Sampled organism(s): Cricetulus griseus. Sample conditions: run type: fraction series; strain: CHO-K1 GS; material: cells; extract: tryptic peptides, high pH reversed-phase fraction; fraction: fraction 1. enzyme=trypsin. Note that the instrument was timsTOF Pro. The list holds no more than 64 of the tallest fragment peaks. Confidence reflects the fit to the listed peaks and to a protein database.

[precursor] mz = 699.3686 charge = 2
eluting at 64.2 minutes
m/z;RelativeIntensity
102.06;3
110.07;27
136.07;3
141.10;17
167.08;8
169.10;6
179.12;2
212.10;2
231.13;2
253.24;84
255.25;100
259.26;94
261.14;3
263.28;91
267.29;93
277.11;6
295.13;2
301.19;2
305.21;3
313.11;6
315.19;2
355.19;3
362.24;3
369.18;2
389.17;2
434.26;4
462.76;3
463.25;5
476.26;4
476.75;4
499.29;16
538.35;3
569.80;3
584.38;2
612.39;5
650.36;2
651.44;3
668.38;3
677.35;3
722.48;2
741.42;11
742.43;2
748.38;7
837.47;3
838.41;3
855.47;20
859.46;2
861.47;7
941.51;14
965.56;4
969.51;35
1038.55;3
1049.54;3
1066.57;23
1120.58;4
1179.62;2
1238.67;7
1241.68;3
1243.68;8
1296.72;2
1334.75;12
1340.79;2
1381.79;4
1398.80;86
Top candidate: (tmtpro)-GHLENNPALE
Match probability: 0.99
Modifications: a TMTpro tag on the N-terminus | Mass error: -3.2 ppm | Matched intensity: 19% | Neutral mass: 1396.723 Da | Cleavage: one end was not made by the enzyme | Order taken from the database: L9-E10
What each peak is: 110.07: Imm-H, 261.14: y2, 362.24: b1, 476.26: b6-18^2+, 476.75: b6-17^2+, 499.29: b2, 584.38: a3, 612.39: b3, 741.42: b4, 855.47: b5, 941.51: a6, 969.51: b6, 1049.54: b7-17, 1066.57: b7, 1120.58: b8-17